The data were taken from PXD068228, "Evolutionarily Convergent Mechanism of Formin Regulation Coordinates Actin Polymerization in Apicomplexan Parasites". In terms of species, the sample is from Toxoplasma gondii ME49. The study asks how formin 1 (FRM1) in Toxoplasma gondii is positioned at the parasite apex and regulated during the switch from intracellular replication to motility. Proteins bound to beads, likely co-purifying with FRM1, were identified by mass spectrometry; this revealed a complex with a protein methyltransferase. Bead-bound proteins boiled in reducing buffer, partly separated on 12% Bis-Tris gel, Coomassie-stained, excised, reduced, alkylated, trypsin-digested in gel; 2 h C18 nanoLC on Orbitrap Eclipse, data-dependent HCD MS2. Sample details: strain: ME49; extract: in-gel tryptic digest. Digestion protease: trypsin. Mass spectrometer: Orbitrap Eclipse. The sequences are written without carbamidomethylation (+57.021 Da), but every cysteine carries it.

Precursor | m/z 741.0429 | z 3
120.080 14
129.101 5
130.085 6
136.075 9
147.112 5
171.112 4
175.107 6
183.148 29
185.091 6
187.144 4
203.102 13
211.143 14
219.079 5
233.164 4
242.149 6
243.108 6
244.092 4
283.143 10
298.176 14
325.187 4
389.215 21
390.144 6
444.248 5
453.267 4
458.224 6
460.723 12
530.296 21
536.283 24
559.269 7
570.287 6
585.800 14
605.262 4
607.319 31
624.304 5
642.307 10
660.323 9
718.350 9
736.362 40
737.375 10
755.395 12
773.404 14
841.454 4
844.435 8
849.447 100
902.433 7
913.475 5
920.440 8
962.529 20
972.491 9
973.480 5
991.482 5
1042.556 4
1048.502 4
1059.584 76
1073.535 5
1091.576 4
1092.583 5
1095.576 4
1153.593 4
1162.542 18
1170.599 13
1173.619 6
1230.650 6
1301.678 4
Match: TTIQDTIM[Oxidation]AGNPILEAFGNAK, 99%
PTMs: oxidation on M8 | Precursor error: -1.2 ppm | Share of listed intensity explained: 80% | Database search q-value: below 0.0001 | Protein's organism: Toxoplasma gondii | Observed mass: 2220.107 Da | Order not shown by the fragments: I3-Q4, G18-A20
Ions assigned:
| m/z | ion |
|---|---|
| 120.080 | imm F |
| 129.101 | y1-H2O |
| 130.085 | y1-NH3 |
| 147.112 | y1 |
| 175.107 | a2 |
| 183.148 | int. PI-CO |
| 185.091 | b2-H2O |
| 203.102 | b2 |
| 211.143 | int. PI |
| 219.079 | int. M[Oxidation]A |
| 242.149 | int. IQ |
| 243.108 | int. AGN |
| 244.092 | int. QD |
| 298.176 | b3-H2O |
| 325.187 | int. NPI |
| 389.215 | y4 |
| 390.144 | int. M[Oxidation]AGN |
| 444.248 | b4 |
| 458.224 | int. TIQD |
| 530.296 | y10²⁺ |
| 536.283 | y5 |
| 559.269 | b5 |
| 607.319 | y6 |
| 642.307 | b6-H2O |
| 660.323 | b6 |
| 718.350 | y7-H2O |
| 736.362 | y7 |
| 755.395 | b7-H2O |
| 773.404 | b7 |
| 849.447 | y8 |
| 902.433 | b8-H2O |
| 920.440 | b8 |
| 962.529 | y9 |
| 991.482 | b9 |
| 1042.556 | y10-NH3 |
| 1048.502 | b10 |
| 1059.584 | y10 |
| 1162.542 | b11 |
| 1173.619 | y11 |
| 1230.650 | y12 |
| 1301.678 | y13 |